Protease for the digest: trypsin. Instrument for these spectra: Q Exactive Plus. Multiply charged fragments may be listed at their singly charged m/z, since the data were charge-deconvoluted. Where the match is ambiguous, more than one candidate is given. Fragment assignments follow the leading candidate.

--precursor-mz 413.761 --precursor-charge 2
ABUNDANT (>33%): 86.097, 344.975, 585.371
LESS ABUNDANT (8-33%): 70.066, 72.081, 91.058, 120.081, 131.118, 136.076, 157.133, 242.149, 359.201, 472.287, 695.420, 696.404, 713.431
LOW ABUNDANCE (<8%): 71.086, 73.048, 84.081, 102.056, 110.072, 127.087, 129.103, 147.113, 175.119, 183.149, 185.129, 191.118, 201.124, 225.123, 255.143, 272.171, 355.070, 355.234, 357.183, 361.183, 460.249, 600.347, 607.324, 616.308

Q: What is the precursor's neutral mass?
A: 825.507 Da, from (m/z − 1.00728) × 2.

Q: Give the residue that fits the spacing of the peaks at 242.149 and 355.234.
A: Gap: 113.085 | Match: leucine or isoleucine (L/I) | Residue mass: 113.084

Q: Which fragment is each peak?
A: 175.119 (y1 +R), 272.171 (y2 +P), 359.201 (y3 +S), 472.287 (y4 +L), 585.371 (y5 +L), 713.431 (y6 +Q), 242.149 (b2 +IQ), 355.234 (b3 +L), 255.143 (y2-NH3), 695.420 (y6-H2O), 696.404 (y6-NH3), 225.123 (b2-NH3), 201.124 (internal LS), 70.066 (imm(P)), 86.097 (imm(L/I))

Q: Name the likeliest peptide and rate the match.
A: IQLLSPR (prob. 99%)

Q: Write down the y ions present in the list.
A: y1, y2, y3, y4, y5 and y6.

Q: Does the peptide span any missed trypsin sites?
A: There are none.

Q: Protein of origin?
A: DNA mismatch repair protein MutL (mutL, Q9HUL8), residues 7 to 13.

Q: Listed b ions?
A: b2 and b3.